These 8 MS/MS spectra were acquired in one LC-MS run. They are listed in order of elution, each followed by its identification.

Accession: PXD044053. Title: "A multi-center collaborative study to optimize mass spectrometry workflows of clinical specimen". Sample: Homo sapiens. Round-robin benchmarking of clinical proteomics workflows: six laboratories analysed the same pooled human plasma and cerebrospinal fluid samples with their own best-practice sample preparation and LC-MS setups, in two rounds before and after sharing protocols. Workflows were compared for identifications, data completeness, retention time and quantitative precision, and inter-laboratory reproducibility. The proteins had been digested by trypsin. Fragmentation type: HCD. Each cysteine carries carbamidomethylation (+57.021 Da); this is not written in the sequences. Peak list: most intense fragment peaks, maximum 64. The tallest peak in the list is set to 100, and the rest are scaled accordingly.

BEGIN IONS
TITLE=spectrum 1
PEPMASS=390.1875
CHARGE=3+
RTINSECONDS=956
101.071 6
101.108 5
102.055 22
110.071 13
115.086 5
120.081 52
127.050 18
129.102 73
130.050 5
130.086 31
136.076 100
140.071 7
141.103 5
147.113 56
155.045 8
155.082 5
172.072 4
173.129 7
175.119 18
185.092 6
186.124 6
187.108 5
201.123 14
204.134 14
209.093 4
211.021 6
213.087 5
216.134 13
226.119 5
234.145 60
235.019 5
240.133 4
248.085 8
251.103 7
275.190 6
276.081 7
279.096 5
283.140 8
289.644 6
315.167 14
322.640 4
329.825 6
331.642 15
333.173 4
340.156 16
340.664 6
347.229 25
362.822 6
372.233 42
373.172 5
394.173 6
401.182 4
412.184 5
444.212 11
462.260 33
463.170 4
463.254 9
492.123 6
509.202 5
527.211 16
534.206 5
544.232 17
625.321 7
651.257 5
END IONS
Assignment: GNKEDYDLSK
Certainty: 99%
Alternatives: nothing close
Precursor error: -0.1 ppm
Matched intensity: 57%
Cleavages seen: 6 of 9
From protein: Secretogranin-3 (SCG3, Q8WXD2)
Ions assigned: imm. K = 101.108, imm. E = 102.055, y1-H2O = 129.102, y1-NH3 = 130.086, imm. Y = 136.076, y1 = 147.113, b2-NH3 = 155.045, b2 = 172.072, int. LS-CO = 173.129, int. LS = 201.123, y2-H2O = 216.134, y2 = 234.145, int. DY-CO = 251.103, int. DY = 279.096, b3-NH3 = 283.140, y3 = 347.229, int. KED = 373.172, b4-NH3 = 412.184, y4 = 462.260, b5-NH3 = 527.211, b5 = 544.232, y5 = 625.321

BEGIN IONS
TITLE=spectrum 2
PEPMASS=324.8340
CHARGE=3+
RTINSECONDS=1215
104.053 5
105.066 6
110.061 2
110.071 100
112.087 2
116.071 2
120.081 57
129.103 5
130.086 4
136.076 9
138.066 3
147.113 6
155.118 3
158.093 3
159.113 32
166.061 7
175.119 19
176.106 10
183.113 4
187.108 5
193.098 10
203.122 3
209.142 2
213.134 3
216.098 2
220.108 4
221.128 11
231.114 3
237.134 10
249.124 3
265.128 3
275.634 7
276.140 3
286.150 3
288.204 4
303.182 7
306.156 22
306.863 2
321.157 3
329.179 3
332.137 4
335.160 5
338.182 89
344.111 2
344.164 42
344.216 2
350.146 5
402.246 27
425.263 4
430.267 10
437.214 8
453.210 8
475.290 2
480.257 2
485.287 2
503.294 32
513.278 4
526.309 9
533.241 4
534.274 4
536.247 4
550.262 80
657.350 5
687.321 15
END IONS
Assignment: VSVHPDYR
Certainty: 99%
Alternatives: nothing close
Precursor error: -2.4 ppm
Matched intensity: 59%
Cleavages seen: 7 of 7
From protein: Complement C1r subcomponent (C1R, P00736)
Ions assigned: imm. H = 110.071, imm. R-NH3 = 112.087, imm. Y = 136.076, y1-NH3 = 158.093, a2 = 159.113, y1 = 175.119, b2 = 187.108, int. VH-CO = 209.142, int. VH = 237.134, y4^2 = 275.634, y2-NH3 = 321.157, y5-H2O^2 = 335.160, y2 = 338.182, y5^2 = 344.164, int. HPD = 350.146, y7^2 = 437.214, y3 = 453.210, y4-NH3 = 533.241, y4 = 550.262, y5 = 687.321

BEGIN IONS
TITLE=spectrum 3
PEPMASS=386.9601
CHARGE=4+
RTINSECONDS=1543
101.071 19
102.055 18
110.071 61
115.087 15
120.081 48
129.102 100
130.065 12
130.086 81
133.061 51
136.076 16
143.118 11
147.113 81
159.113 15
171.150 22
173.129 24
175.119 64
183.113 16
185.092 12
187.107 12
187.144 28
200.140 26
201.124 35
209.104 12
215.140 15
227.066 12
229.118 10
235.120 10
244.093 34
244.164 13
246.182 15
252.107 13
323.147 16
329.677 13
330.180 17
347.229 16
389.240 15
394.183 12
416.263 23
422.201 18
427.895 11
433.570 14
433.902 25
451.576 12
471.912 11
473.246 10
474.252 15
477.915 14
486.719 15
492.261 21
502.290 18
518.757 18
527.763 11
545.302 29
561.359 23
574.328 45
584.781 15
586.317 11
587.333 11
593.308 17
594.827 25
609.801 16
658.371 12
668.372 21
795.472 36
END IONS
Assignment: LDQANHAPHTLTVK
Certainty: 99%
Alternatives: nothing close
Precursor error: +0.4 ppm
Matched intensity: 39%
Cleavages seen: 9 of 13
From protein: Protocadherin Fat 2 (FAT2, Q9NYQ8)
Ions assigned: imm. Q = 101.071, imm. H = 110.071, y1-H2O = 129.102, y1-NH3 = 130.086, y1 = 147.113, a2 = 201.124, b2 = 229.118, y2 = 246.182, int. ANH = 323.147, y3 = 347.229, int. ANHA = 394.183, y13^3 = 477.915, y9^2 = 502.290, y5 = 561.359, y11-NH3^2 = 586.317, y11^2 = 594.827, y7 = 795.472

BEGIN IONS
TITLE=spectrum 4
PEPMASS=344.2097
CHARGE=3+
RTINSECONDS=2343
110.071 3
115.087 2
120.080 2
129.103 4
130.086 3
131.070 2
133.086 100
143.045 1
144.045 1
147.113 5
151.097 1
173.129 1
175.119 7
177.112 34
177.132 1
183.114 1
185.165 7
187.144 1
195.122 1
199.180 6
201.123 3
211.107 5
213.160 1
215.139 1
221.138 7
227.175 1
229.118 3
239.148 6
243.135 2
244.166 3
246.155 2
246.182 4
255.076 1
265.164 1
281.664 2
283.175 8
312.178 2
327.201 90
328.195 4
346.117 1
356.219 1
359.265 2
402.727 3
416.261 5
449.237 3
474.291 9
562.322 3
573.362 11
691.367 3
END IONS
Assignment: LLLELHHR
Certainty: 90%
Alternatives: nothing close
Precursor error: -1.0 ppm
Matched intensity: 9%
Cleavages seen: 6 of 7
From protein: Potassium voltage-gated channel subfamily E regulatory beta subunit 5 (KCNE5, Q9UJ90)
Ions assigned: imm. H = 110.071, y1 = 175.119, a2 = 199.180, b2 = 227.175, y4^2 = 281.664, y2 = 312.178, y6^2 = 402.727, y3 = 449.237, y4 = 562.322, y5 = 691.367

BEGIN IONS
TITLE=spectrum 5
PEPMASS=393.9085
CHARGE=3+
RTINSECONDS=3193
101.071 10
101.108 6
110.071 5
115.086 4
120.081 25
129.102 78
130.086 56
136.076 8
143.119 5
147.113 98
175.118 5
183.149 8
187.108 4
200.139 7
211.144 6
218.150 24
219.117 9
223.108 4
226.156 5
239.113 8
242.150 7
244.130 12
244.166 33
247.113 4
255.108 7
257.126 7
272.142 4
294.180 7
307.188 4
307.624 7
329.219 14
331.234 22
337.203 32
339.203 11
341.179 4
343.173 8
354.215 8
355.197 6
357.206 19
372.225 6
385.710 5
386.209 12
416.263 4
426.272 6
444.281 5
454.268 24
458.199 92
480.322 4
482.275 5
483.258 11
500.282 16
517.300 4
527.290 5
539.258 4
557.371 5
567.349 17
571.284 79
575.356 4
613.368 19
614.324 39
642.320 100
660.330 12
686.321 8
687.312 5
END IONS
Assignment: DKIPLLQQPK
Certainty: 99%
Alternatives: nothing close
Precursor error: +1.2 ppm
Matched intensity: 41%
Cleavages seen: 7 of 9
From protein: Peptidyl-glycine alpha-amidating monooxygenase (PAM, P19021)
Ions assigned: imm. Q = 101.071, imm. K = 101.108, y1-H2O = 129.102, y1-NH3 = 130.086, y1 = 147.113, y2-H2O = 226.156, b2 = 244.130, y2 = 244.166, y5^2 = 307.188, a3 = 329.219, b3-H2O = 339.203, y3-H2O = 354.215, y3-NH3 = 355.197, y3 = 372.225, a4 = 426.272, b4 = 454.268, y4-H2O = 482.275, y4-NH3 = 483.258, y4 = 500.282, b9^2 = 517.300, b5 = 567.349, y5 = 613.368

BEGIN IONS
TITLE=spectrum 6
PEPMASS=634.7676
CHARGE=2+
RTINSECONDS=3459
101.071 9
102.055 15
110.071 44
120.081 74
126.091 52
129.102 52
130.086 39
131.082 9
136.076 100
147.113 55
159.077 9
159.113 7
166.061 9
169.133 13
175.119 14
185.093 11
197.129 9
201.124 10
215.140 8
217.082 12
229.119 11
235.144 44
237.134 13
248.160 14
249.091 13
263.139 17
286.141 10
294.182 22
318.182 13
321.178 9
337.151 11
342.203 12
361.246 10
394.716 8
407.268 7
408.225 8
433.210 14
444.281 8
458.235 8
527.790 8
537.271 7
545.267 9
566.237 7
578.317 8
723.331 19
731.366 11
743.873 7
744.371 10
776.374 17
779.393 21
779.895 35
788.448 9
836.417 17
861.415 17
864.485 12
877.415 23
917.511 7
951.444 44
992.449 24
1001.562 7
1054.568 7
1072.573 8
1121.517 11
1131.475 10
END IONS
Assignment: M[Oxidation]EDTGSYFFR
Certainty: 90%
Alternatives: nothing close
Precursor error: +2.1 ppm
Matched intensity: 24%
Cleavages seen: 4 of 9
Ions assigned: imm. E = 102.055, imm. F = 120.081, imm. Y = 136.076, y1 = 175.119, a2 = 249.091, y6 = 776.374, y7 = 877.415, y8 = 992.449

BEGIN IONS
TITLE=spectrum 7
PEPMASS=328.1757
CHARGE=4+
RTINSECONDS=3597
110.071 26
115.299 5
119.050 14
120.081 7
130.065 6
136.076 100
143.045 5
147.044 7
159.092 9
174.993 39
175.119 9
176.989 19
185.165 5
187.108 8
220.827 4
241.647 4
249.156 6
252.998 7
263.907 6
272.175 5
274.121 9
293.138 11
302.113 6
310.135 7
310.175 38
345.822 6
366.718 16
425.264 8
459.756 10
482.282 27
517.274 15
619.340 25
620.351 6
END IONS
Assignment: YLDWIHGHIR
Certainty: 99%
Alternatives: nothing close
Precursor error: +0.7 ppm
Matched intensity: 65%
Cleavages seen: 7 of 9
From protein: Vitamin K-dependent protein C (PROC, P04070)
Ions assigned: imm. H = 110.071, imm. Y = 136.076, imm. W = 159.092, y1 = 175.119, y4^2 = 241.647, a2 = 249.156, int. DW-CO = 274.121, int. DW = 302.113, y5^2 = 310.175, y6^2 = 366.718, y3 = 425.264, y7^2 = 459.756, y4 = 482.282, y8^2 = 517.274, y5 = 619.340

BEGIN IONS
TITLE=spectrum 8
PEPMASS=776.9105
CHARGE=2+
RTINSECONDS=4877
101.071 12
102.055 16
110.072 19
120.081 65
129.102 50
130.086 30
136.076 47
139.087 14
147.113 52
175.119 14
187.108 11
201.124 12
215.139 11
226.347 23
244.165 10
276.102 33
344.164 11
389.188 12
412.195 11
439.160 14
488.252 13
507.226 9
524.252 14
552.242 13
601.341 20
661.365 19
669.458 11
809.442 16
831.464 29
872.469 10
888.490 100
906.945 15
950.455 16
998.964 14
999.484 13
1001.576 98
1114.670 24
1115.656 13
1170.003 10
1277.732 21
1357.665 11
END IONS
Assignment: GAM[Oxidation]YLLGGLTAGGVTR
Certainty: 90%
Alternatives: nothing close
Precursor error: -0.9 ppm
Matched intensity: 50%
Cleavages seen: 7 of 15
From protein: Multiple epidermal growth factor-like domains protein 8 (MEGF8, Q7Z7M0)
Ions assigned: a2 = 101.071, imm. Y = 136.076, y1 = 175.119, int. VT = 201.124, int. LT = 215.139, b3 = 276.102, b4 = 439.160, b5-CH4SO = 488.252, a5 = 524.252, b5 = 552.242, y7 = 661.365, y9 = 831.464, y10 = 888.490, y11 = 1001.576, y12 = 1114.670, y13 = 1277.732